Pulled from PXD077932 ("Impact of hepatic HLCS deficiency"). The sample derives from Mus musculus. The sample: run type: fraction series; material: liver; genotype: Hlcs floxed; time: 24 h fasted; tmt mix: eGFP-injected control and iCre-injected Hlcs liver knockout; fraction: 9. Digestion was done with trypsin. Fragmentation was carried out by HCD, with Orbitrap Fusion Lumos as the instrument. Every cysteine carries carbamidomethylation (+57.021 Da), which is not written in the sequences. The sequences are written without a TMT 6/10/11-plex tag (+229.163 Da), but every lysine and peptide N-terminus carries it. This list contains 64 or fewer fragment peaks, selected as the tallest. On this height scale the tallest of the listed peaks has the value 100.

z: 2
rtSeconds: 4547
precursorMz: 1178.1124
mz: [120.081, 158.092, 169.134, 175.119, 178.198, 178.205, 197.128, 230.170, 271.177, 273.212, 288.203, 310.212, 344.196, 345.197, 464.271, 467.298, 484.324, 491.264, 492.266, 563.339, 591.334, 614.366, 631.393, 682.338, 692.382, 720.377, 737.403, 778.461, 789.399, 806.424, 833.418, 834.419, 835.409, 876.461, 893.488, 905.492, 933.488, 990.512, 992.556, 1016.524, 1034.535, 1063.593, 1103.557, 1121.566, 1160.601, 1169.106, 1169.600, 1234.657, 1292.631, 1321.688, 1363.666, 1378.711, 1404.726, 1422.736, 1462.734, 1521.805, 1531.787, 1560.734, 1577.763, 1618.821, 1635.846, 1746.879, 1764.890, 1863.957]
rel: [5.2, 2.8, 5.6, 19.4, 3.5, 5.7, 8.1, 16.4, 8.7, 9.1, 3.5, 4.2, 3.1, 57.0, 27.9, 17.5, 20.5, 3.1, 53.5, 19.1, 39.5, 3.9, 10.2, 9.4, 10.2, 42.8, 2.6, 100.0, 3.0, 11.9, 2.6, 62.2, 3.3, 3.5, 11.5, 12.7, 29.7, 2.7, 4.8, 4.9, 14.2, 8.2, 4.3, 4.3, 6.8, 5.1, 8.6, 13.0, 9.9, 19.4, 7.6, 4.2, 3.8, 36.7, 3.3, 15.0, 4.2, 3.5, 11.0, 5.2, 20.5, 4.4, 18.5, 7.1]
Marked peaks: 120.081 imm. F | 158.092 y1-NH3 | 169.134 int PV-CO | 175.119 y1 | 197.128 int PV | 230.170 intact tag | 271.177 y2-NH3 | 288.203 y2 | 310.212 int PVL | 344.196 int FPV | 345.197 b1 | 464.271 a2 | 467.298 y4-NH3 | 484.324 y4 | 491.264 int FFPV | 492.266 b2 | 563.339 a3 | 591.334 b3 | 614.366 y5-NH3 | 631.393 y5 | 692.382 a4 | 720.377 b4 | 778.461 y6 | 806.424 a5 | 834.419 b5 | 876.461 y7-NH3 | 893.488 y7 | 905.492 a6 | 933.488 b6 | 992.556 y8 | 1016.524 b7-H2O | 1034.535 b7 | 1063.593 y9 | 1103.557 b8-H2O | 1121.566 b8 | 1169.106 precursor-H2O 2+ | 1169.600 precursor-NH3 2+ | 1234.657 y11 | 1292.631 b10 | 1321.688 y12 | 1363.666 b11 | 1404.726 y13-H2O | 1422.736 y13 | 1462.734 b12 | 1521.805 y14 | 1560.734 b13-NH3 | 1577.763 b13 | 1618.821 y15-NH3 | 1635.846 y15 | 1746.879 y16-H2O | 1764.890 y16 | 1863.957 y17
Possible sequences:
* DFVENVTSGNAVDFFPVLR | 99%
Formula: C105[13C]4H164N25[15N]O32
Theoretical neutral mass: 2354.2110 Da
Mass error: -0.3 ppm
Explained intensity: 94%
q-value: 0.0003
Precursor neutral mass: 2354.210 Da
Residues whose order the peaks leave open: G9-N10, P16-V17